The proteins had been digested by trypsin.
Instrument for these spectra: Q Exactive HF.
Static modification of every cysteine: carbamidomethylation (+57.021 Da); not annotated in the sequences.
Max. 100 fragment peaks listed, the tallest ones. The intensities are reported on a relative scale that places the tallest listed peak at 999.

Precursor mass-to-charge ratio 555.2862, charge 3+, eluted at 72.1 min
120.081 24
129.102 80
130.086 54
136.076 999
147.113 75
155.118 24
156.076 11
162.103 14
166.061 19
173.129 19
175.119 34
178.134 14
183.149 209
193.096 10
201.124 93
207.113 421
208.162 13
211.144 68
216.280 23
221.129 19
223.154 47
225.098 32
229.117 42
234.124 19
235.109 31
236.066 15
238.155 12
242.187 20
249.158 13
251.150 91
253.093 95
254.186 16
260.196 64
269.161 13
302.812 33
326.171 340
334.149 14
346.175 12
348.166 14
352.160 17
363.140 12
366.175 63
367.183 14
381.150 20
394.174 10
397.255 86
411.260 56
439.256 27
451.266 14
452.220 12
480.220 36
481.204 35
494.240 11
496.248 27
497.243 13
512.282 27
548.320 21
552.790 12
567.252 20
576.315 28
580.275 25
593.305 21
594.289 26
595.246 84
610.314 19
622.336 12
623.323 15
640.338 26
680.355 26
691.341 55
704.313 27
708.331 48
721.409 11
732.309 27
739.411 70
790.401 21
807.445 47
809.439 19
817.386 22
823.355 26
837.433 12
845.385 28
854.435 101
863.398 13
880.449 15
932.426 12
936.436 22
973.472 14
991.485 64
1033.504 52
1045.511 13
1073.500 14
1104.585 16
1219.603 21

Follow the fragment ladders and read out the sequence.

The neutral mass calculated from the precursor m/z 555.2862 and charge 3+ is 1662.837 Da.

Starting from water plus a proton (19.018), the y series reads from the C-terminus:
y1 147.113: +128.095 = K
y2 260.196: +113.083 = L/I
y3 397.255: +137.059 = H
y4 512.282: +115.027 = D
y5 640.338: +128.056 = Q
y6 739.411: +99.073 = V
y7 854.435: +115.024 = D
y8 991.485: +137.050 = H
y9 1104.585: +113.100 = L/I
y10 1219.603: +115.018 = D
From the final y ion to the full peptide (MH+): 444.24 = an unread stretch

Together the steps give [gap 444.24]DLHDVQDHLK, with each open stretch written as its mass. Read L as L or I.

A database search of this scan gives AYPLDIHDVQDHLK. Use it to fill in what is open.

AYPL weighs 444.237, for the gap of 444.24.
The peptide's calculated mass is 1662.837 Da.

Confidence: 99%
Fragment ions: y1 at 147.11 | y2 at 260.20 | y3 at 397.26 | y4 at 512.28 | y5 at 640.34 | y6 at 739.41 | y7 at 854.44 | y8 at 991.49 | y8²⁺ at 496.25 | y9 at 1104.59 | y9²⁺ at 552.79 | y10 at 1219.60 | y10²⁺ at 610.31 | b2 at 235.11 | y1-H2O at 129.10 | y1-NH3 at 130.09 | y2-H2O at 242.19 | y5-H2O at 622.34 | y5-NH3 at 623.32 | y6-H2O at 721.41 | y8-H2O at 973.47 | a2 at 207.11 | PL-CO internal at 183.15 | LD-CO internal at 201.12 | PL internal at 211.14 | IH-CO internal at 223.15 | HD-CO internal at 225.10 | LD internal at 229.12 | IH internal at 251.15 | HD internal at 253.09 | PLD internal at 326.17 | HDV internal at 352.16 | DIH internal at 366.18 | QDH internal at 381.15 | PLDI internal at 439.26 | HDVQ internal at 480.22 | DIHD internal at 481.20 | PLDIH internal at 576.32 | PLDIHD internal at 691.34 | imm Y at 136.08